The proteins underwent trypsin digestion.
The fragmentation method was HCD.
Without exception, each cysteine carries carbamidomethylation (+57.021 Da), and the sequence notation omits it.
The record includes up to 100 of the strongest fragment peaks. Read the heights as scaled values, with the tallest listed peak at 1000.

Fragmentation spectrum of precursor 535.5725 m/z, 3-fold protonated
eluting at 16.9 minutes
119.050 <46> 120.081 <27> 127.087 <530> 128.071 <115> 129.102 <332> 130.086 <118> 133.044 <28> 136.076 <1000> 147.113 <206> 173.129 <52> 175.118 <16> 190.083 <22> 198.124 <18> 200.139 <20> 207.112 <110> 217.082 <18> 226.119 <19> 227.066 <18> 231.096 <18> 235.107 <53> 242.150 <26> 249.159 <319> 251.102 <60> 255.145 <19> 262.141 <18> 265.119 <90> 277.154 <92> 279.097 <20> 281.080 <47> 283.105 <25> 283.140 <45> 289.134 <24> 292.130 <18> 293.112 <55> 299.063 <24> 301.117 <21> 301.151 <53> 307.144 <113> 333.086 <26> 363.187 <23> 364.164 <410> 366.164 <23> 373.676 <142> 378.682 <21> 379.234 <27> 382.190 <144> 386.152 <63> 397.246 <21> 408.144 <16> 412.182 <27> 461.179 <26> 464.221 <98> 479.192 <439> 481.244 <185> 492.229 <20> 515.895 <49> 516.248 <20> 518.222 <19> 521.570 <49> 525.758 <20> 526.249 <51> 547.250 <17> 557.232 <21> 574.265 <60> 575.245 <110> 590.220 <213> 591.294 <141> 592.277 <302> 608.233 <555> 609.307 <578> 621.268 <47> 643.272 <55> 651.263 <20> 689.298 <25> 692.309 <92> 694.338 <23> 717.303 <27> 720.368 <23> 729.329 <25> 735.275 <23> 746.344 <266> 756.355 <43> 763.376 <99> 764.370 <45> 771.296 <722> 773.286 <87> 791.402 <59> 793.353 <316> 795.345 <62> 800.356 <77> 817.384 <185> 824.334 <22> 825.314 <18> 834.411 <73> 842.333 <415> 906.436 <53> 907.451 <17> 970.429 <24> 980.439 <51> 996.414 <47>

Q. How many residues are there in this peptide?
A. Its length is 13 residues.

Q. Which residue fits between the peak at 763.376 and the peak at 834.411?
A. It works out to 71.035, which fits alanine (A) (residue mass 71.037).

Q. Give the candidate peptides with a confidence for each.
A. KGDYQK[Carbamyl]AYEDGCK
Estimated confidence: high

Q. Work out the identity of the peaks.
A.
129.102 y1-H2O
130.086 y1-NH3
133.044 immonium C(cam)
136.076 immonium Y
147.113 y1
207.112 int(AY-CO)
231.096 y4-H2O++
235.107 int(AY)
251.102 int(DY-CO)
265.119 int(YE-CO)
279.097 int(DY)
283.140 b3-H2O
289.134 y2-H2O
292.130 int(YQ)
293.112 int(YE)
301.151 b3
307.144 y2
333.086 int(DGC)
364.164 y3
373.676 b6-NH3++
382.190 b6++
386.152 y6++
461.179 y4-H2O
479.192 y4
574.265 b5-H2O
575.245 b5-NH3
590.220 y5-H2O
592.277 b5
608.233 y5
621.268 b10++
746.344 b6-NH3
763.376 b6
771.296 y6
817.384 b7-NH3
825.314 y7-NH3
834.411 b7
842.333 y7
980.439 b8-NH3
996.414 y8-NH3

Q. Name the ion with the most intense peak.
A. That's immonium Y at m/z 136.076, in other words the immonium ion of tyrosine.

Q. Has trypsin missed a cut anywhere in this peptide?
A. Total missed: 1 (after K1).

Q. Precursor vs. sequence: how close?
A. Calculated m/z: 535.5718; error: +1.2 ppm.

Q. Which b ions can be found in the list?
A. b3, b5, b6, b7 and b10.